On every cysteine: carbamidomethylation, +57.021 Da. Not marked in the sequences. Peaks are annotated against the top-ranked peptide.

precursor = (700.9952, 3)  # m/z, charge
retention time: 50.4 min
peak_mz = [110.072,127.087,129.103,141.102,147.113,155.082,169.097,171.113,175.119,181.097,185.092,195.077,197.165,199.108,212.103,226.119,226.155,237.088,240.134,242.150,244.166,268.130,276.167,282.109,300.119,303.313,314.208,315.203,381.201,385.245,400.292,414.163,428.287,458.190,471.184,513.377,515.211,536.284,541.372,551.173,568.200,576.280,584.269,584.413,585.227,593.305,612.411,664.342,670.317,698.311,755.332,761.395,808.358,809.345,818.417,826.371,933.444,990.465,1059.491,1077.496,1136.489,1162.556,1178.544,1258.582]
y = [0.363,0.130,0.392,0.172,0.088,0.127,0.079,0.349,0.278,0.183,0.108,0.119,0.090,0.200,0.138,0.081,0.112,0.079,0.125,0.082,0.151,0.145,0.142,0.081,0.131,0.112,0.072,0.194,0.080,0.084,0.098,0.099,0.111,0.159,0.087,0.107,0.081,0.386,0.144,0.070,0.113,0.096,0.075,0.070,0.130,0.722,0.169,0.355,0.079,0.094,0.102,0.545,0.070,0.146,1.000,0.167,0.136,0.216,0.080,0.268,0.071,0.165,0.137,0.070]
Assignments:
  818.42 y8
  593.31 y5
  761.40 y7
  536.28 y4
  664.34 y6
  171.11 int(GI)
  175.12 y1
  1077.50 y11
  990.47 y10
  199.11 int(PT)
  181.10 int(PT-18)
  141.10 int(AP-28)
  826.37 b9
  458.19 int(PTSGD)
  809.35 b9-17
  276.17 y2
  212.10 b2
  1178.54 y12
  933.44 y9
  300.12 int(PSD)
  127.09 int(GP-28)
  585.23 b6
  155.08 int(GP)
  195.08 b2-17
  568.20 b6-17
  185.09 int(PS)
  755.33 b8
  414.16 b4
  576.28 y5-17
  698.31 b7
  471.18 int(PSDNG)
  242.15 int(IGA)
  515.21 int(PTSGDG)
  226.12 int(GAP)
  282.11 b3-17
  1059.49 y11-18
  381.20 y7^2+
  670.32 a7
  169.10 int(AP)
  584.27 int(PSDNGI)
  808.36 b9-18
  1258.58 y13-17
Candidate: NPSDNGIGAPTSGDGPAGPYTR
Conf.: 0.99
Modified residues: none
Molecular formula: C87H133N27O34
Theoretical neutral mass: 2099.9508 Da
Precursor error: +6.2 ppm
Matched intensity: 72%
Backbone bonds with an ion: 17 of 21
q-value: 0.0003
From protein: Acidic mammalian chitinase (Chia, Q91XA9)
Neutral mass: 2099.964 Da
Residues whose order the peaks leave open: N1-P2, S3-D4, N5-G6, P19-Y20

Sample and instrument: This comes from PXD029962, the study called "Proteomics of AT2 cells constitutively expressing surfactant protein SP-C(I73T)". The sample was obtained from Mus musculus. Sample conditions: strain: C57BL/6J; material: isolated lung alveolar type 2 cells; genotype: Sftpc I73T knock-in with Emc3 deletion in AT2 cells (I73T/CreERT;Emc3 flox/flox). Enzyme used for proteolysis: trypsin. These are HCD spectra acquired on Q Exactive HF.